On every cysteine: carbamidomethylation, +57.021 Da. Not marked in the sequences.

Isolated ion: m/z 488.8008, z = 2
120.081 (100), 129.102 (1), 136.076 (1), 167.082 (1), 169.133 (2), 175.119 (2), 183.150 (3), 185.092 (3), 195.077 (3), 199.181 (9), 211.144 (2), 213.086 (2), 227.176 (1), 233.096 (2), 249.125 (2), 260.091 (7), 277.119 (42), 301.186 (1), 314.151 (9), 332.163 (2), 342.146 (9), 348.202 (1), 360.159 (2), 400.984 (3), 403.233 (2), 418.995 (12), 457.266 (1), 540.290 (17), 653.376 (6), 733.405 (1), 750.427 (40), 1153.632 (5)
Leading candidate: LIPLHVER
Estimated confidence: 99%
Formula: C45H77N13O11
Monoisotopic mass: 975.5866 Da
Precursor mass error: +0.5 ppm
Backbone bonds with an ion: 5 of 7
From protein: 2-hydroxyacyl-CoA lyase (LOC113492403, A0A7E5VBS4)
Precursor neutral mass: 975.587 Da
Order not fixed by the main ion series: V6-E7
Peak identities: 175.119 = y_1, 199.181 = a_2, 227.176 = b_2, 348.202 = int(PLH), 403.233 = y_3, 540.290 = y_4, 653.376 = y_5, 733.405 = y_6-NH3, 750.427 = y_6

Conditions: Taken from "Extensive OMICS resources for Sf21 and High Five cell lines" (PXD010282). Species in the dataset: Spodoptera frugiperda and Trichoplusia ni. Recorded for this sample: strain: High Five; material: cells; extract: tryptic peptides, high pH reversed-phase prefractionated; method: MaxQuant Andromeda peak list, HCD FTMS. The proteins underwent trypsin digestion. Charge deconvolution was applied to those fragments whose charge was readable.